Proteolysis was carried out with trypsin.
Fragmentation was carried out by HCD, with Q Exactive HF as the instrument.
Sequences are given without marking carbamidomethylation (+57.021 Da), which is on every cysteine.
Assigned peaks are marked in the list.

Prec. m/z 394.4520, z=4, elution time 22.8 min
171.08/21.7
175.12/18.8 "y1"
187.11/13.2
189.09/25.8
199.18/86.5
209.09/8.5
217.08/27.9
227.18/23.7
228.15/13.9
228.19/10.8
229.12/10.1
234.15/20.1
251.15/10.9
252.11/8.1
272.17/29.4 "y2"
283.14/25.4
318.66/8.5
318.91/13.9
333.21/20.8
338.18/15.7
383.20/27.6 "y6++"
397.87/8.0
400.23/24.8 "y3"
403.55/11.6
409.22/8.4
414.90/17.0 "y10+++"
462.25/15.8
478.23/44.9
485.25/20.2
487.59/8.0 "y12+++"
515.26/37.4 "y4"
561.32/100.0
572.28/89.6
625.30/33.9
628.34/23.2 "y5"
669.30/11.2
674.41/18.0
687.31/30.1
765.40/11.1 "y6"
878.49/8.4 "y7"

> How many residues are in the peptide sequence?
13 residues in total.

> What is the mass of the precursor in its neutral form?
1573.779 Da, which is the difference m/z − 1.00728 multiplied by 4.

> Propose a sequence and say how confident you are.
NSMNHIIHIDQPR (confident, 99%)

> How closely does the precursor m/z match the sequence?
Error +0.3 ppm vs. calculated m/z 394.4519.

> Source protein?
Neprilysin (MME, F7B8E7), residues 211 to 223.